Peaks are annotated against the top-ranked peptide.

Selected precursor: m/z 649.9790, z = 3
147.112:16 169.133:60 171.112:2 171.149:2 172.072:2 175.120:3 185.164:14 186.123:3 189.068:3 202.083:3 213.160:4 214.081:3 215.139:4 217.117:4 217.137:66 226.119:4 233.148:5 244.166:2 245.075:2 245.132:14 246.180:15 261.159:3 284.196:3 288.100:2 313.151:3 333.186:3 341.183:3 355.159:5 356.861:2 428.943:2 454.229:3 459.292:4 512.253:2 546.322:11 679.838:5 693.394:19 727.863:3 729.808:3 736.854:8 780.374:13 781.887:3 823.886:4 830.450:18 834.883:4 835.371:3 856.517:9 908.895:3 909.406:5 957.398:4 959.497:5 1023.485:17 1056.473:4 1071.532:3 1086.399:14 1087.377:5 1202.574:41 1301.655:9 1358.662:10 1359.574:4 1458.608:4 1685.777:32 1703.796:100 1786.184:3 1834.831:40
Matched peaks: [(1703.796, "y16"), (217.137, "a2"), (1202.574, "y10"), (1834.831, "y17"), (1685.777, "y16-18"), (693.394, "y6"), (830.450, "y7"), (147.112, "y1"), (246.180, "y2"), (245.132, "b2"), (780.374, "y14^2"), (546.322, "y5"), (1358.662, "y12"), (1301.655, "y11"), (736.854, "y13^2"), (679.838, "y12^2"), (909.406, "y17-17^2"), (959.497, "y8"), (823.886, "y15^2"), (459.292, "y4"), (727.863, "y13-18^2"), (202.083, "int. SN"), (189.068, "int. MG"), (172.072, "int. NG")]
Putative peptide: IMGSSNGVDQEHFSNVVK
How sure: high, 99%
Runners-up: nothing close
Formula: C82H130N24O29S | Calculated monoisotopic mass: 1946.9156 Da | Explained intensity: 66% | Backbone bonds with an ion: 15 of 17 | Protein match: Tropomodulin-3 (TMOD3, Q9NYL9) | Organism: Homo sapiens | Cleavage: one end was not made by the enzyme | Residues the ladder does not order: D9-Q10, N15-V16

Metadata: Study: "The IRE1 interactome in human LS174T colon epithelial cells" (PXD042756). This one is from Homo sapiens. Sample details: strain: LS174T; material: colon epithelial cell line. The digesting enzyme was trypsin. What were the spectra measured on? Q Exactive. Charge deconvolution was applied to those fragments whose charge was readable.